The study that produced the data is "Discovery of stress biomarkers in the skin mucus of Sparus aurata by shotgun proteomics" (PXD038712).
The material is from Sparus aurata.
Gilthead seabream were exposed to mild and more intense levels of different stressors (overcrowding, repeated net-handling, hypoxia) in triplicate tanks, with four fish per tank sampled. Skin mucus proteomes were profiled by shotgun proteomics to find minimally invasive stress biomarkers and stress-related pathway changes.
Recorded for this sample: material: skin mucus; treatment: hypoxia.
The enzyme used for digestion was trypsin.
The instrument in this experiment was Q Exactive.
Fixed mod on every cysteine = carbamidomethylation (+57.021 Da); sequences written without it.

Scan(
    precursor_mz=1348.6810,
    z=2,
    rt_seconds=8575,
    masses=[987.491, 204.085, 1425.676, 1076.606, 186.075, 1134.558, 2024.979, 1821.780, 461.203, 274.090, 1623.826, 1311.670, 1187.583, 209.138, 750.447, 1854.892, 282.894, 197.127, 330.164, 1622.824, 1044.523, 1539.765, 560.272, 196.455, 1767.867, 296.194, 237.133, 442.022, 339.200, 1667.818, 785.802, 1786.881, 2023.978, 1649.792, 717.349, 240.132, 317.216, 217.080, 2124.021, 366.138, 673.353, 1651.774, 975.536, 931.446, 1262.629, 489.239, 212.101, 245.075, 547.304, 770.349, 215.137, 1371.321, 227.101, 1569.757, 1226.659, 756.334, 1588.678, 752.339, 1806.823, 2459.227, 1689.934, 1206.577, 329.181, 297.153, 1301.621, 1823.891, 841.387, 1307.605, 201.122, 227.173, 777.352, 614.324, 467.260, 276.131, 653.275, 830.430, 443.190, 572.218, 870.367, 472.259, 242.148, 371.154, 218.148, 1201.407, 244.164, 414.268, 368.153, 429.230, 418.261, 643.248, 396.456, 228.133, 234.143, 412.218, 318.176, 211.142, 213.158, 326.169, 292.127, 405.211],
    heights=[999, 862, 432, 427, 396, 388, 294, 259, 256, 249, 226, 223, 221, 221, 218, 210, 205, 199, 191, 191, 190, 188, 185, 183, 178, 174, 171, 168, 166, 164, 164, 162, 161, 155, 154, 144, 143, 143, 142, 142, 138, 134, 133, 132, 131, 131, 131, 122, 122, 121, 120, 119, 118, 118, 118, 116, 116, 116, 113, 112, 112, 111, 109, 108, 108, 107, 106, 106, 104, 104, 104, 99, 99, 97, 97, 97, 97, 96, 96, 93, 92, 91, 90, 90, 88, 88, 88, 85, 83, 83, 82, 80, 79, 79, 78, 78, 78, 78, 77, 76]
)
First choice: IMSELVSNGVQIYQFPLDDETVAK, probability 0.98
Modified residues: none | Elemental formula: C120H190N28O40S | Theoretical neutral mass: 2695.3415 Da | Precursor mass error: +2.2 ppm | Share of listed intensity explained: 26% | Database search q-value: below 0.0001 | Protein: Septin (SEPTIN10, A0A671WNI0) | Protein positions: 224-247 | Organism: Sparus aurata | Order not fixed by the main ion series: I1-E4, L5-V6, S7-G9, V10-I12, Y13-Q14, P16-L17, A23-K24
Peak annotations:
218.148	y(2)+
317.216	y(3)+
418.261	y(4)+
547.304	y(5)+
777.352	y(7)+
987.491	y(9)+
1134.558	y(10)+
1425.676	y(12)+
2023.978	y(18)+
461.203	b(4)+
673.353	b(6)+
931.446	b(9)+
201.122	y(2)-NH3+
1649.792	y(14)-NH3+
443.190	b(4)-H2O+
326.169	int(PLD)
330.164	int(SEL)
405.211	int(QIY)
429.230	int(SELV)
2024.979	y(18)+ 13C